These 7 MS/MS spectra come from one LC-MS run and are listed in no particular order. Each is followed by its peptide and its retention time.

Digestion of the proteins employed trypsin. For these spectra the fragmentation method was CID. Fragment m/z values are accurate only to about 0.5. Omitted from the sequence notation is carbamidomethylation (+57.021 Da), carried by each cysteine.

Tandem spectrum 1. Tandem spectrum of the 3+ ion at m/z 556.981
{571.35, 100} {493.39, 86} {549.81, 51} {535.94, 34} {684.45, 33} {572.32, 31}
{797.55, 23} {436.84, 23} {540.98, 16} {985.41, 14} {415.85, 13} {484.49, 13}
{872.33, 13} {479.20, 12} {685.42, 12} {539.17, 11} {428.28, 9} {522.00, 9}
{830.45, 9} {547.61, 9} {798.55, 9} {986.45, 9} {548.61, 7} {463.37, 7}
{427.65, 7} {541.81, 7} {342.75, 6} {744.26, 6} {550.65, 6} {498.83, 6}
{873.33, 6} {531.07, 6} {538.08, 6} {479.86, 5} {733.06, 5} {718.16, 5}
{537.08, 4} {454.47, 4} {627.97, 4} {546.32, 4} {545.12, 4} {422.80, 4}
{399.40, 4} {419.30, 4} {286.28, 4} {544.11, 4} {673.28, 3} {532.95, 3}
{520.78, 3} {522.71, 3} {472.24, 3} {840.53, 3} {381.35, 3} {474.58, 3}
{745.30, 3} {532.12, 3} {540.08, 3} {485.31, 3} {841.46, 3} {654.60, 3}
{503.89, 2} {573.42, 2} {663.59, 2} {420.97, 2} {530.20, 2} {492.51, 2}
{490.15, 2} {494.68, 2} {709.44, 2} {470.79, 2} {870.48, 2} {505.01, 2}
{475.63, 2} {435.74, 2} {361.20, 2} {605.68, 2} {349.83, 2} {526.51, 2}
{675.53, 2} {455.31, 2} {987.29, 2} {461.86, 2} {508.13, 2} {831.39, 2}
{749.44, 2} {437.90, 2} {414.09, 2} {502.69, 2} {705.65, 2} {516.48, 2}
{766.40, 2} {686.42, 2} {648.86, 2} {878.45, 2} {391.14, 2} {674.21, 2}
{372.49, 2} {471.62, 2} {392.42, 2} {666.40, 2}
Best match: SFDHSVAQIIPLTLK, very high
What each peak is: 571.35 [y5], 493.39 [b9^2], 549.81 [b10^2], 684.45 [y6], 572.32 [y5 iso1], 797.55 [y7], 436.84 [b8^2], 540.98 [b10-H2O^2], 985.41 [b9], 484.49 [b9-H2O^2], 872.33 [b8], 479.20 [y13^3], 685.42 [y6 iso1], 798.55 [y7 iso1], 986.45 [b9 iso1], 463.37 [y8^2], 744.26 [b7], 498.83 [y9^2], 873.33 [b8 iso1], 673.28 [b6], 745.30 [b7 iso1], 361.20 [y3], 674.21 [b6 iso1]
Elution time: 65.2 minutes

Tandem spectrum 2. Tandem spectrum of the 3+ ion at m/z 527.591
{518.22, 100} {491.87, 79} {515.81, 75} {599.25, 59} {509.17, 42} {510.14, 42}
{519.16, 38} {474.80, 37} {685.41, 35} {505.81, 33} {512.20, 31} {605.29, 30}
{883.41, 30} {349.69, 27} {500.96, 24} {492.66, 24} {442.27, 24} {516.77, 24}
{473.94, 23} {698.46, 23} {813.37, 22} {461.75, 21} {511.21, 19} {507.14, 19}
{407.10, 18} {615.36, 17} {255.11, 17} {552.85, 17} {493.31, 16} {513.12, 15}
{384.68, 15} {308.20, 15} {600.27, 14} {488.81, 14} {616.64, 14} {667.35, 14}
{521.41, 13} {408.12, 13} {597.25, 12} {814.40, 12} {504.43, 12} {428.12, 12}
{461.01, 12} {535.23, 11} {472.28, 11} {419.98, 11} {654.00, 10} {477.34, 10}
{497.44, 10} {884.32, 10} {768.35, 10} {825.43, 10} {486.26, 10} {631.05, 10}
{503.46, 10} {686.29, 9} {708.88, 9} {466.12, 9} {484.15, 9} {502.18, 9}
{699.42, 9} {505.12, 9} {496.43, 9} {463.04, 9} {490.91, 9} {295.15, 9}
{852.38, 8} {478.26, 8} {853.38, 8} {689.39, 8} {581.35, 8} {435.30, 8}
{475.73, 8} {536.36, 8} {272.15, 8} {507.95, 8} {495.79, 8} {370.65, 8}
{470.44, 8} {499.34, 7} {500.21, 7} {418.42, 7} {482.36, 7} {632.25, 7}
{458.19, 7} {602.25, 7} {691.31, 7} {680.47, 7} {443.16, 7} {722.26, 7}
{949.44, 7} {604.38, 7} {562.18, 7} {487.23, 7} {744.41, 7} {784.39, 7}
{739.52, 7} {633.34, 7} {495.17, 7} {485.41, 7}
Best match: HPGLEAYDVSYTTK, very high
What each peak is: 491.87 [b9^2], 599.25 [y5], 512.20 [y4], 605.29 [b6], 883.41 [b8], 442.27 [b8^2], 698.46 [y6], 813.37 [y7], 407.10 [y7^2], 384.68 [b7^2], 600.27 [y5 iso1], 488.81 [y8^2], 667.35 [b12^2], 814.40 [y7 iso1], 535.23 [b10^2], 884.32 [b8 iso1], 768.35 [b7], 699.42 [y6 iso1], 581.35 [y5-H2O], 722.26 [y13^2]
Elution time: 40.0 minutes

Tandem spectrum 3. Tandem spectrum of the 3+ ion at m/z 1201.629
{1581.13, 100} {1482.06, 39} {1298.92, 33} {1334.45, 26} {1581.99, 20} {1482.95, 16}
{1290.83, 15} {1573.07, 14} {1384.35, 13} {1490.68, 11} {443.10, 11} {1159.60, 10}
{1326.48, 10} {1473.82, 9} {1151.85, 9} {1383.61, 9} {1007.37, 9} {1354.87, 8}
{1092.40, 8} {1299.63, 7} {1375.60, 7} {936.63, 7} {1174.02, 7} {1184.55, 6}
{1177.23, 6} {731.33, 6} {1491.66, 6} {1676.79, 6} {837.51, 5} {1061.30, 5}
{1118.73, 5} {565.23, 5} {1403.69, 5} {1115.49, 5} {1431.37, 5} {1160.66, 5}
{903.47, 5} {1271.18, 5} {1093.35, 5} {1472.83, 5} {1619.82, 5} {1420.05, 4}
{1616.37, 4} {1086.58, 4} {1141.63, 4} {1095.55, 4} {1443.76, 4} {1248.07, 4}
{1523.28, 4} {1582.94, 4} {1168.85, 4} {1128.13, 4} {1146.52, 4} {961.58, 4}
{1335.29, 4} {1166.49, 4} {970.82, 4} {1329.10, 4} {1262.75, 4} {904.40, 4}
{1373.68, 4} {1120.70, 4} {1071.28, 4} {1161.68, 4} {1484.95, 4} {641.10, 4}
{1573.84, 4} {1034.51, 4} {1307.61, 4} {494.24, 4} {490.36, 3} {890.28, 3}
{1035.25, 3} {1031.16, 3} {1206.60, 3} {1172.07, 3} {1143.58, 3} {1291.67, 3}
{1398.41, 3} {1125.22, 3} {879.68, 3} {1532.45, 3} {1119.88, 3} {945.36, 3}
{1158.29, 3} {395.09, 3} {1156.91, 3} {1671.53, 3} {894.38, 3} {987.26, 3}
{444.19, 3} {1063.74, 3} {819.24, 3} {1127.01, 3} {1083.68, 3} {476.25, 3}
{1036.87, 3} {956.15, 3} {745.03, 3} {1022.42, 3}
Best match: (+42.01)-AEEAPTPVVAPVEAPTLVLGEPMDLMTALQLVMK, very high
What each peak is: 1581.13 [y30^2], 1482.06 [y28^2], 1298.92 [y24^2], 1334.45 [y25^2], 1490.68 [y13], 443.10 [b4], 1383.61 [y26^2], 1007.37 [b10], 731.33 [y6], 1491.66 [y13 iso1], 1676.79 [y15], 1403.69 [b14], 903.47 [y8], 1619.82 [y14], 1616.37 [y31^2], 1262.75 [y11], 641.10 [b6], 1034.51 [y9], 490.36 [y4], 1532.45 [y29^2], 444.19 [b4 iso1]
Elution time: 123.5 minutes

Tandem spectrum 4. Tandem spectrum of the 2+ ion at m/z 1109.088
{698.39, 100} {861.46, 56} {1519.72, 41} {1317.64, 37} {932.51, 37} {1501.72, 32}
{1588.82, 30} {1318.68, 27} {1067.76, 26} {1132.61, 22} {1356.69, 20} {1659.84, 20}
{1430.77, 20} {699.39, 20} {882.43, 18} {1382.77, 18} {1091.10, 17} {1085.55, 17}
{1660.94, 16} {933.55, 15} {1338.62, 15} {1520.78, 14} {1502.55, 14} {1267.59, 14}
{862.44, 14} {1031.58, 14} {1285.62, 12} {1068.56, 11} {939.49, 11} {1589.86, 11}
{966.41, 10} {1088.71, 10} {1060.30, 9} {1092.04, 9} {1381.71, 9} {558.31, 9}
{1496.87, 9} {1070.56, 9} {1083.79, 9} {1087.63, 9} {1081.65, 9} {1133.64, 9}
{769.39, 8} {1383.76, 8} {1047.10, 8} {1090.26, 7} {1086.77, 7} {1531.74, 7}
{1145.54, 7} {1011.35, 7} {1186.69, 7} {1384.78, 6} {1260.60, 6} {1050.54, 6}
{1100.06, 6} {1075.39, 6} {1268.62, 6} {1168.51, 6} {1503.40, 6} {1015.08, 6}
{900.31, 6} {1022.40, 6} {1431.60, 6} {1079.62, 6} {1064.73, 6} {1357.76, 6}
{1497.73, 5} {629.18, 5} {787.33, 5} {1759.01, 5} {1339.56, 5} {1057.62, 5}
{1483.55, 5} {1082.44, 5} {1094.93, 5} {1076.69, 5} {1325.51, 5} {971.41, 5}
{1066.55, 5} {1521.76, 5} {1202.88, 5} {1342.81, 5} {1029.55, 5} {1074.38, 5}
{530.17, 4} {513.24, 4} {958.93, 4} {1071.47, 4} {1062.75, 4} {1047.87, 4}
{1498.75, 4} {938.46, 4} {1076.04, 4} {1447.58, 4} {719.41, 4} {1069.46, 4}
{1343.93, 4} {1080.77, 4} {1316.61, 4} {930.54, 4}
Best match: LGCGAVAGTIGQTVAYPLDVVR, very high
What each peak is: 698.39 [y6], 861.46 [y7], 1519.72 [b16], 1317.64 [y12], 932.51 [y8], 1501.72 [b16-H2O], 1588.82 [y15], 1318.68 [y12 iso1], 1132.61 [y10], 1356.69 [b15], 1659.84 [y16], 1430.77 [y13], 699.39 [y6 iso1], 882.43 [b10-H2O], 1085.55 [b12], 1660.94 [y16 iso1], 933.55 [y8 iso1], 1338.62 [b15-H2O], 1520.78 [b16 iso1], 1502.55 [b16-H2O iso1], 1267.59 [b14-H2O], 862.44 [y7 iso1], 1031.58 [y9], 1285.62 [b14], 939.49 [b11-H2O], 1589.86 [y15 iso1], 558.31 [b6], 1133.64 [y10 iso1], 769.39 [b9-H2O], 1531.74 [y14], 1186.69 [b13], 1260.60 [y11], 1100.06 [p-H2O^2], 1168.51 [b13-H2O], 900.31 [b10], 1431.60 [y13 iso1], 1357.76 [b15 iso1], 629.18 [b7], 787.33 [b9], 1759.01 [y17], 530.17 [a6]
Elution time: 72.3 minutes

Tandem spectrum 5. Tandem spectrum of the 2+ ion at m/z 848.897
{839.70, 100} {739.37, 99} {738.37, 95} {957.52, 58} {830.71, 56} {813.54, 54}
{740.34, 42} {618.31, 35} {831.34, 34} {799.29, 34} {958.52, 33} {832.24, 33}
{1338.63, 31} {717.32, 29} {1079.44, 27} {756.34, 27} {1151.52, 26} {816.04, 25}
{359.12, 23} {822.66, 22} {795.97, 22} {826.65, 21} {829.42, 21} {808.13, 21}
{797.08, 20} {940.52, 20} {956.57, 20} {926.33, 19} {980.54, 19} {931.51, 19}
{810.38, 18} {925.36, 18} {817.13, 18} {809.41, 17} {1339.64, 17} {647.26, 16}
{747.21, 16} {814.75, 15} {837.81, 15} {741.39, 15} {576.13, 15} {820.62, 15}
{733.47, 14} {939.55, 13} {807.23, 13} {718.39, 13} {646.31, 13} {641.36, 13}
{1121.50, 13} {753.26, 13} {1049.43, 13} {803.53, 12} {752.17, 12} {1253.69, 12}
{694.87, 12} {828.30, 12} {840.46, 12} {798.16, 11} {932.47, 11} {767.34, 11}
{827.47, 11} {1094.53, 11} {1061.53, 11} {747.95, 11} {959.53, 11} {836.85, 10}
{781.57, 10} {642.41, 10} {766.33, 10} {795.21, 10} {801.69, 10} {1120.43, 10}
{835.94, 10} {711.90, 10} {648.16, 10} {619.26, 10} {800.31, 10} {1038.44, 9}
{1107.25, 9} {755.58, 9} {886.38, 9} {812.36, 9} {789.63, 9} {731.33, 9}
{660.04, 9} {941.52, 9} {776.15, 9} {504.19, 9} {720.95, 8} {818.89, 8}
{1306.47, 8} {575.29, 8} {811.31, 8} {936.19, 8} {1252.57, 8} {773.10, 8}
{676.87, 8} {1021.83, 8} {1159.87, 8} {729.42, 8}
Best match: DLDTTGYDVVCVSPR, very high
What each peak is: 839.70 [p-H2O^2], 618.31 [y5], 1338.63 [b12], 717.32 [y6], 1079.44 [b10], 1151.52 [y10], 359.12 [y3], 931.51 [y8], 1339.64 [b12 iso1], 718.39 [y6 iso1], 932.47 [y8 iso1], 1094.53 [y9], 766.33 [b7], 619.26 [y5 iso1], 1252.57 [y11]
Elution time: 59.1 minutes

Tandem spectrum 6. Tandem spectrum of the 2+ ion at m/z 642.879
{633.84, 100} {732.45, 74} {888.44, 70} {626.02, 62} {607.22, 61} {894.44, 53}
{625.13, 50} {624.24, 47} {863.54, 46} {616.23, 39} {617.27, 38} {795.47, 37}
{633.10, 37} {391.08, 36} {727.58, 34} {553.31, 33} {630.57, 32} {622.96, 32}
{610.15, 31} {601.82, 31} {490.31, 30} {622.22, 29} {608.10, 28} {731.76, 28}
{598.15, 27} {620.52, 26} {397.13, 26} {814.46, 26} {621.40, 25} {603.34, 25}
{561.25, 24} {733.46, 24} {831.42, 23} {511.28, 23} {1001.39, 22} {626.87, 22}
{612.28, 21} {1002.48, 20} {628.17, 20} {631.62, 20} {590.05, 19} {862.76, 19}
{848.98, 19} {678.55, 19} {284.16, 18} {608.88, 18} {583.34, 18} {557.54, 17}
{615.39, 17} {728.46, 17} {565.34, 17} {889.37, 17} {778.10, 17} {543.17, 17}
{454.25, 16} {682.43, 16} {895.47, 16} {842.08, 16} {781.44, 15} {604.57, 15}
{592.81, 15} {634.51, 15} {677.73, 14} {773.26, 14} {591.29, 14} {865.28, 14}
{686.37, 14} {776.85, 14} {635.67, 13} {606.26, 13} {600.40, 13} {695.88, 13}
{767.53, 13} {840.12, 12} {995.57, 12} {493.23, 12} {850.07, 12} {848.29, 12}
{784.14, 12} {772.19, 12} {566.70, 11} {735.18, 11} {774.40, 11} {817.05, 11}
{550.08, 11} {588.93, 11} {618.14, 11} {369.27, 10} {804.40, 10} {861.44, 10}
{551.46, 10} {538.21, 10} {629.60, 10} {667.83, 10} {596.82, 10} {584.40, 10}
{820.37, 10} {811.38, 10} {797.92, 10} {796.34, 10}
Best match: GLLLGVELVTDR, very high
What each peak is: 633.84 [p-H2O^2], 732.45 [y6], 888.44 [y8], 894.44 [b9], 795.47 [b8], 391.08 [y3], 553.31 [b6], 490.31 [y4], 397.13 [b4], 603.34 [y5], 733.46 [y6 iso1], 831.42 [y7], 1001.39 [y9], 284.16 [b3], 889.37 [y8 iso1], 454.25 [b5], 682.43 [b7], 895.47 [b9 iso1], 995.57 [b10], 369.27 [a4], 796.34 [b8 iso1]
Elution time: 71.8 minutes

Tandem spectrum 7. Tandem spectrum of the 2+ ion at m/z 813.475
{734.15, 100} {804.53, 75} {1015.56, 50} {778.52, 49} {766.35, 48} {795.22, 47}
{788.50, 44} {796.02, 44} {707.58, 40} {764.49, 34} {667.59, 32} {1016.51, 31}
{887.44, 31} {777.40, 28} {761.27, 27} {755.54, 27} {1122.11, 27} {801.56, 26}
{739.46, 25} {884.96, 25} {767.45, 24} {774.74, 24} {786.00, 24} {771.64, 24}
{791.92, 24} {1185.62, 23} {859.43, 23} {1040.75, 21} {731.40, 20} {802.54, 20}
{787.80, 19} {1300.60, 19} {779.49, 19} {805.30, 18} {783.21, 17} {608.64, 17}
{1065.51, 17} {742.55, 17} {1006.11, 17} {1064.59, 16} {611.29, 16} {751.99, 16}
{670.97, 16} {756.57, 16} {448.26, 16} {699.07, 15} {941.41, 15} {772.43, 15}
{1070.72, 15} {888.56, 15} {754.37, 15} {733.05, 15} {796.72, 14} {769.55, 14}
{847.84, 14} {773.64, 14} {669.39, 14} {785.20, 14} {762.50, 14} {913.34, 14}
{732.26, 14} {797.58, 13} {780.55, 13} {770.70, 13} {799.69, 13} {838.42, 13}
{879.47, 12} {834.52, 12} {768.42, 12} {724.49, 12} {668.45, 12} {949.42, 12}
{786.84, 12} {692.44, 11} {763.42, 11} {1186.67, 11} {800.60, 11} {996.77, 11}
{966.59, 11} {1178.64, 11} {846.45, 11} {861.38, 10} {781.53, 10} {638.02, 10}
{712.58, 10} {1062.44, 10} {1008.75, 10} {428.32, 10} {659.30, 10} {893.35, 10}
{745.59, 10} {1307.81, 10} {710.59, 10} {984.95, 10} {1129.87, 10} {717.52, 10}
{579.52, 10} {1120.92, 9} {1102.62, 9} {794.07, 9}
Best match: VLLDGIQVNLLETAK, very high
What each peak is: 804.53 [p-H2O^2], 1015.56 [y9], 788.50 [y7], 707.58 [y13^2], 1016.51 [y9 iso1], 887.44 [y8], 739.46 [b7], 1185.62 [y11], 1300.60 [y12], 1065.51 [b10], 611.29 [b6], 448.26 [y4], 888.56 [y8 iso1], 838.42 [b8], 1186.67 [y11 iso1], 1178.64 [b11], 1307.81 [b12]
Elution time: 75.0 minutes